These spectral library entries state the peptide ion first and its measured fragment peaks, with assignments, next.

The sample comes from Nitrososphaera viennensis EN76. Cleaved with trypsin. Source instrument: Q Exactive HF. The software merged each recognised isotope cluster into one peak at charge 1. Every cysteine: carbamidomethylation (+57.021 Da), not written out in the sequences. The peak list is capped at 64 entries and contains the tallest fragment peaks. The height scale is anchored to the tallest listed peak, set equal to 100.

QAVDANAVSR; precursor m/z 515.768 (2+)
72.08 = 28.1 = V immonium
83.06 = 1.6
84.04 = 2.3 = Q-NH3 immonium
84.08 = 3.3
86.10 = 5.1
101.07 = 3.3 = a1
107.97 = 5.0
110.07 = 2.2
112.09 = 3.0 = R-NH3 immonium
129.10 = 4.8
141.10 = 1.5
147.11 = 2.0
154.10 = 4.3
155.08 = 5.9
158.96 = 7.3
172.11 = 8.7 = a2
175.12 = 15.5 = y1
182.09 = 9.9 = b2-H2O
183.08 = 2.6 = b2-NH3
187.11 = 1.4 = int. VS
200.10 = 6.3 = b2
210.15 = 3.7
210.16 = 2.5
215.10 = 3.4 = int. VD
245.12 = 1.7 = y2-NH3
254.15 = 3.0
262.15 = 5.0 = y2
281.16 = 3.3 = b3-H2O
282.14 = 3.7 = b3-NH3
290.15 = 3.0
299.17 = 2.5 = b3
307.87 = 1.7
323.88 = 1.6
361.22 = 4.0 = y3
362.86 = 1.5
391.67 = 2.0
396.19 = 2.3 = b4-H2O
397.17 = 6.2 = b4-NH3
401.86 = 4.1
420.86 = 7.8
421.79 = 1.7
432.25 = 5.2 = y4
446.23 = 1.8
454.71 = 3.1
469.72 = 2.3
478.72 = 2.1
485.22 = 2.2
500.25 = 1.6
506.25 = 3.4
529.27 = 1.7 = y5-NH3
546.30 = 10.2 = y5
617.34 = 15.5 = y6
715.34 = 1.8 = y7-NH3
732.36 = 25.8 = y7
782.33 = 1.5
831.43 = 21.5 = y8
854.39 = 2.0
855.39 = 4.4
873.40 = 1.8
902.46 = 3.9 = y9
920.41 = 4.9
1007.52 = 2.1
1012.52 = 34.9
1029.50 = 100.0
Est. probability: 0.99

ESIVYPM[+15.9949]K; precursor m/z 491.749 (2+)
69.07 = 4.7
70.07 = 11.2 = P immonium
72.08 = 53.6 = V immonium
73.65 = 2.0
84.04 = 3.7 = E-H2O immonium
84.08 = 8.8 = K-NH3 immonium
86.10 = 100.0 = L/I immonium
91.06 = 4.5
102.05 = 2.1
102.06 = 8.5 = a1
110.07 = 5.4
112.09 = 3.3
120.08 = 4.5
129.10 = 13.7 = y1-H2O
130.09 = 4.3 = y1-NH3
136.08 = 15.4 = Y immonium
140.96 = 2.1
147.11 = 8.6 = y1
157.13 = 2.3
158.96 = 6.0
171.08 = 5.5
173.13 = 18.7 = int. SI-CO
175.12 = 9.3
181.10 = 2.4
183.06 = 4.5
185.16 = 7.9 = int. IV-CO
189.09 = 9.4 = a2
199.07 = 10.7 = b2-H2O
201.12 = 9.0 = int. SI
210.35 = 8.5
213.16 = 3.0 = int. IV
217.08 = 10.7 = b2
221.97 = 2.0
233.13 = 2.7 = int. YP-CO
235.14 = 3.2
240.08 = 2.7
245.10 = 13.4 = int. PM[+15.9949]
261.12 = 3.5 = int. YP
262.15 = 15.9
263.11 = 2.7
266.15 = 7.1
284.16 = 7.5
294.15 = 14.5 = y2
312.16 = 20.1 = b3-H2O
327.20 = 23.3 = y3-CH4SO
330.17 = 3.8 = b3
355.88 = 2.5
356.09 = 3.4
373.19 = 4.3 = y3-H2O
376.24 = 2.9
383.23 = 10.3
385.22 = 2.4
391.20 = 97.4 = y3
411.22 = 8.5 = b4-H2O
420.99 = 15.7
453.83 = 1.9
536.25 = 2.7 = y4-H2O
554.26 = 46.9 = y4
589.33 = 9.3 = y5-CH4SO
653.33 = 20.9 = y5
708.61 = 1.9
766.42 = 3.3 = y6
781.43 = 5.1
983.48 = 15.5
Est. probability: 0.99

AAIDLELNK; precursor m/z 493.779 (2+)
69.07 = 2.4
70.07 = 10.8
72.08 = 7.2
74.06 = 7.6
84.04 = 3.0 = E-H2O immonium
84.08 = 5.2 = K-NH3 immonium
86.10 = 100.0 = L/I immonium
87.06 = 1.5 = N immonium
102.06 = 3.6 = E immonium
115.09 = 30.8 = a2
129.10 = 12.4 = y1-H2O
130.07 = 2.9
130.09 = 3.1 = y1-NH3
136.08 = 1.9
143.08 = 25.9 = b2
145.06 = 1.3
147.11 = 5.7 = y1
157.13 = 9.8 = int. AI-CO
175.12 = 1.4
183.11 = 2.9
185.13 = 3.4 = int. AI
201.12 = 6.9 = int. ID-CO
204.13 = 1.7
211.14 = 2.7
216.10 = 1.4
226.12 = 3.4
228.13 = 3.1 = int. LN
229.12 = 14.1 = int. ID
233.13 = 3.3
243.13 = 4.5 = int. LE
244.13 = 4.1 = y2-NH3
256.17 = 3.0 = b3
261.12 = 2.8
261.16 = 16.5 = y2
300.16 = 4.3 = int. AID
305.18 = 1.5
310.18 = 1.3
342.20 = 1.9 = int. IDL
357.21 = 2.2 = y3-NH3
358.16 = 13.7 = int. DLE
371.19 = 3.9 = b4
374.24 = 14.7 = y3
439.23 = 1.4
471.25 = 8.5 = int. IDLE
485.27 = 2.3 = y4-H2O
503.28 = 10.6 = y4
506.24 = 1.4
577.30 = 2.6
616.37 = 22.5 = y5
625.35 = 1.8
713.39 = 1.4 = y6-H2O
714.37 = 1.8 = y6-NH3
724.41 = 1.7
725.41 = 1.9
731.39 = 54.2 = y6
758.35 = 2.5
844.48 = 21.8 = y7
873.38 = 1.6
888.48 = 2.6
915.51 = 3.8 = y8
1140.52 = 5.0
1168.52 = 6.4
1269.56 = 3.7
1297.56 = 2.4
Est. probability: 0.99

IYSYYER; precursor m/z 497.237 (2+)
69.07 = 2.9
70.07 = 24.0
72.08 = 26.6
84.04 = 2.0 = E-H2O immonium
84.08 = 3.9
86.10 = 100.0 = L/I immonium
101.07 = 3.6
102.06 = 2.6 = E immonium
110.07 = 2.2
117.10 = 4.1
120.08 = 2.1
129.10 = 7.1
130.09 = 2.6
136.08 = 58.8 = Y immonium
143.12 = 2.7
147.11 = 6.6
158.09 = 1.8 = y1-NH3
175.12 = 15.7 = y1
186.03 = 3.4
186.09 = 2.1
187.14 = 32.4
199.11 = 4.2
209.91 = 4.0
215.14 = 4.2
223.11 = 4.4 = int. YS-CO
227.10 = 3.8
249.16 = 37.4 = a2
251.10 = 4.1 = int. YS
260.20 = 4.1
274.92 = 1.7
277.15 = 6.8 = b2
287.14 = 2.2 = y2-NH3
293.11 = 2.2 = int. YE
310.18 = 4.1
315.13 = 2.2
342.13 = 4.5
450.20 = 4.6 = y3-NH3
467.23 = 7.5 = y3
471.17 = 4.6
478.83 = 3.0
487.01 = 2.0
554.25 = 3.4
574.32 = 5.2
606.24 = 1.7
630.29 = 11.6 = y4
634.24 = 2.2
683.29 = 3.5
699.31 = 1.8 = y5-H2O
717.32 = 90.0 = y5
727.31 = 2.0
768.37 = 6.3
780.34 = 33.7
806.42 = 3.7
809.42 = 1.8
828.40 = 40.0
834.42 = 5.9
850.38 = 2.4
862.37 = 7.3 = y6-H2O
880.38 = 35.5 = y6
921.49 = 12.5
1036.52 = 6.6
1151.55 = 10.6
1280.59 = 18.6
1377.64 = 21.4
Est. probability: 0.99